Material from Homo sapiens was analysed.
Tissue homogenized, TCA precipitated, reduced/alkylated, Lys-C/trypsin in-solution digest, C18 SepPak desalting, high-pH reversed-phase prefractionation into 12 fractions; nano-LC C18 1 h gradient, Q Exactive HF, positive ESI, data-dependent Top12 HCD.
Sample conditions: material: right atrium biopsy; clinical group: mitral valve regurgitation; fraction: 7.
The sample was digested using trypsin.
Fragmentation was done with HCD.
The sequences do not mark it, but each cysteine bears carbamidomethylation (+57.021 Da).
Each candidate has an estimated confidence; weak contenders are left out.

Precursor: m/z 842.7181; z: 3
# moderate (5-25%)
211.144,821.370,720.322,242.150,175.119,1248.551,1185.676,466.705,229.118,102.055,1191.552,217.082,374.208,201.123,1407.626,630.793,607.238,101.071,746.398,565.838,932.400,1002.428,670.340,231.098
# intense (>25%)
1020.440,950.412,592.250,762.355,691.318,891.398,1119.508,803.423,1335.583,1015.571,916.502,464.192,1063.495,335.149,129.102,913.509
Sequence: KM[+15.9949]ESDLTQ[+0.9840]LQSEVEEAVQECR
Probability: 99%
Mods: oxidation on M2 and deamidation on Q8
Chemical formula: C101H168N28O43S2
Theoretical neutral mass: 2525.1261 Da
Precursor error: +2.5 ppm
Share of listed intensity explained: 77%
Cleavages seen: 16 of 20
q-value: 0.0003
Source protein: Myosin-6 (MYH6, P13533)
Organism: Homo sapiens
Precursor neutral mass: 2525.132 Da
Order not fixed by the main ion series: K1-D5
Interpreted peaks: {"y8": 1020.440, "b8": 950.412, "y4": 592.250, "y6": 762.355, "y5": 691.318, "y7": 891.398, "y9": 1119.508, "y11": 1335.583, "y3": 464.192, "b9": 1063.495, "y2": 335.149, "b7": 821.370, "b6": 720.322, "internal-LQ": 242.150, "y1": 175.119, "y10": 1248.551, "b8-H2O(2+)": 466.705, "internal-DL": 229.118, "imm E": 102.055, "b10": 1191.552, "internal-ES": 217.082, "internal-DL-CO": 201.123, "b12": 1407.626, "b11-H2O(2+)": 630.793, "b5": 607.238, "imm Q": 101.071, "b8-H2O": 932.400, "y8-H2O": 1002.428, "internal-TQ[+0.9840]": 231.098}